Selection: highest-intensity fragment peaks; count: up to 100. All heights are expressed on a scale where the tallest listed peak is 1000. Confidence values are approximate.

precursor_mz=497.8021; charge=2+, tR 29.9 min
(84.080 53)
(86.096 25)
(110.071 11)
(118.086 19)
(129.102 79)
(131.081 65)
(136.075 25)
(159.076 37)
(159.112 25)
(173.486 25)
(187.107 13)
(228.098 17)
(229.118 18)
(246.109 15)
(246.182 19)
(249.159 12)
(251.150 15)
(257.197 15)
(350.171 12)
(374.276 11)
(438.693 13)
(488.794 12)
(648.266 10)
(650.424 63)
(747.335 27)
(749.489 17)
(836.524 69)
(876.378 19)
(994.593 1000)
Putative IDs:
  SASVYIKKV (99%)
Mods: none
Monoisotopic mass: 993.5859 Da
Intensity explained: 84%
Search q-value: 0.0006
Protein match: Cullin-3 (CUL3, Q13618)
Position in protein: 229-237
Taxon: Homo sapiens
Neutral mass: 993.590 Da
Residues the ladder does not order: S1-A2, Y5-I6
Peak labels: y1 +V 118.09, y2 +K 246.18, y3 +K 374.28, y5 +YI 650.42, y6 +V 749.49, y7 +S 836.52, b2 +SA 159.08, b3 +S 246.11, b3-18 228.10, a2 131.08, prec-18^2+ 488.79, prec 994.59, int SVY 350.17, imm K-17 84.08, imm L/I 86.10, imm Y 136.08

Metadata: Species of origin: Homo sapiens. Sample conditions: run type: fraction series; strain: SK-N-MC expressing HLA-A*02:01; material: cells; health: Ewing sarcoma; treatment: untreated; extract: HLA class I peptides (bb7.2 immunoprecipitation); fraction: 4. Measurement was carried out with no protease digestion. Spectra were acquired on Orbitrap Fusion.